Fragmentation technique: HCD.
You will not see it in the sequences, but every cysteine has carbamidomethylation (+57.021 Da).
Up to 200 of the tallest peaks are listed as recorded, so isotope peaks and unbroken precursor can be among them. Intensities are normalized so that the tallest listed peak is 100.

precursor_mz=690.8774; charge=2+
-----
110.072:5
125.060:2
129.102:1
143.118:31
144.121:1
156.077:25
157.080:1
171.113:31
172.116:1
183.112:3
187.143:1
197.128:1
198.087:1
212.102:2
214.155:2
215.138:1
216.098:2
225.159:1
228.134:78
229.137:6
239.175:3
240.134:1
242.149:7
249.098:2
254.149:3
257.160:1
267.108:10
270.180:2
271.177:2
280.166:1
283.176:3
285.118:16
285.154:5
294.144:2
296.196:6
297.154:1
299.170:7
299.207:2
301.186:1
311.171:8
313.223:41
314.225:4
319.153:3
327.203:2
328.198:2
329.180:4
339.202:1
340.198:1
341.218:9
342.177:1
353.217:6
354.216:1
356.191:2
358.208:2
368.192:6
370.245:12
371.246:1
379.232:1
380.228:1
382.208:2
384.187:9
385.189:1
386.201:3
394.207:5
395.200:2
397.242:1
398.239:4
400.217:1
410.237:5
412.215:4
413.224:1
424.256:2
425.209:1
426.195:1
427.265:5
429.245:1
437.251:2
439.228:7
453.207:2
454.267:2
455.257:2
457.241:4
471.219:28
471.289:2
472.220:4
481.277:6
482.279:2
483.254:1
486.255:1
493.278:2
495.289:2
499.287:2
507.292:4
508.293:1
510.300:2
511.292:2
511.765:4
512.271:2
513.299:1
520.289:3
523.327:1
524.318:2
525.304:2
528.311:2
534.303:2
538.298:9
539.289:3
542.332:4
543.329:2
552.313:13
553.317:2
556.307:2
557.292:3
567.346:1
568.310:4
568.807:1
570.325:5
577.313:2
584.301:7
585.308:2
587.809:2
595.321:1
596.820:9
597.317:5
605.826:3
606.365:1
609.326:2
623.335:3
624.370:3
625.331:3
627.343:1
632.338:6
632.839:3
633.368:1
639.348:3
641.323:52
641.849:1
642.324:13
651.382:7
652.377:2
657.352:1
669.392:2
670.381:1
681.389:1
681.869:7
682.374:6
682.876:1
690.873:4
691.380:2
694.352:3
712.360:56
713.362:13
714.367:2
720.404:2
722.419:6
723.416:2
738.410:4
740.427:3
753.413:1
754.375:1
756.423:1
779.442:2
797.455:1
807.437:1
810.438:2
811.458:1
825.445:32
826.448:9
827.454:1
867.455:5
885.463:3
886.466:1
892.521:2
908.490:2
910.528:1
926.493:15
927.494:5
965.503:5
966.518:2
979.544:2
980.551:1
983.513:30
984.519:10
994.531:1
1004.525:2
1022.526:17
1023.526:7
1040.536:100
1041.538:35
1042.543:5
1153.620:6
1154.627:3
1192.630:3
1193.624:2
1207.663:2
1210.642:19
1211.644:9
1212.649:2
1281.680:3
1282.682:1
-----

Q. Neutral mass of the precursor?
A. Using (m/z − 1.00728) × 2, the mass is 1379.740 Da.

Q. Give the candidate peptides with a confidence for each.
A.
1. VAGLGGTLAGLSVEH	confident, 99%

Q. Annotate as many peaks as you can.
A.
imm. H: 110.072
a2: 143.118
a2 M+1: 144.121
y1: 156.077
y1 M+1: 157.080
b2: 171.113
b2 M+1: 172.116
int. TL-28: 187.143
int. TL-18: 197.128
int. GGT-18: 198.087
int. TL: 215.138
int. GGT: 216.098
b3: 228.134
b3 M+1: 229.137
int. AGL: 242.149
y2-18: 267.108
y2: 285.118
int. GLGG: 285.154
int. AGLG: 299.170
a4: 313.223
a4 M+1: 314.225
int. LGGT: 329.180
b4: 341.218
a5: 370.245
a5 M+1: 371.246
b5-18: 380.228
y3: 384.187
y3 M+1: 385.189
b5: 398.239
y8(2+): 413.224
a6: 427.265
b6-18: 437.251
y4-18: 453.207
b6: 455.257
y4: 471.219
y4 M+1: 472.220
y10-18(2+): 483.254
y11-18(2+): 511.765
y11-18(2+) M+1: 512.271
a7: 528.311
b7-18: 538.298
b7: 556.307
y12-18(2+): 568.310
y12-18(2+) M+1: 568.807
y12(2+): 577.313
y5: 584.301
y5 M+1: 585.308
y13-18(2+): 596.820
y13-18(2+) M+1: 597.317
y13(2+): 605.826
y14-18(2+): 632.338
y14-18(2+) M+1: 632.839
y6: 641.323
y6 M+1: 642.324
b8-18: 651.382
b8: 669.392
precursor-18(2+): 681.869
precursor-18(2+) M+1: 682.374
precursor-18(2+) M+2: 682.876
precursor(2+): 690.873
precursor(2+) M+1: 691.380
y7-18: 694.352
y7: 712.360
y7 M+1: 713.362
y7 M+2: 714.367
b9-18: 722.419
b9-18 M+1: 723.416
b9: 740.427
b10-18: 779.442
b10: 797.455
y8-18: 807.437
y8: 825.445
y8 M+1: 826.448
y8 M+2: 827.454
b11-18: 892.521
y9-18: 908.490
b11: 910.528
y9: 926.493
y9 M+1: 927.494
y10-18: 965.503
y10: 983.513
y10 M+1: 984.519
y11-18: 1022.526
y11-18 M+1: 1023.526
y11: 1040.536
y11 M+1: 1041.538
y11 M+2: 1042.543
y12: 1153.620
y12 M+1: 1154.627
y13-18: 1192.630
y13-18 M+1: 1193.624
b14-18: 1207.663
y13: 1210.642
y13 M+1: 1211.644
y13 M+2: 1212.649
y14: 1281.680
y14 M+1: 1282.682

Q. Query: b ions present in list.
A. b2, b3, b4, b5, b6, b7, b8, b9, b10 and b11.

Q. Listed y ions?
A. y1, y2, y3, y4, y5, y6, y7, y8, y9, y10, y11, y12, y13 and y14.

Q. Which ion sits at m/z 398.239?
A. m/z 398.239, ion b5, the first 5 residues (VAGLG), charge 1+.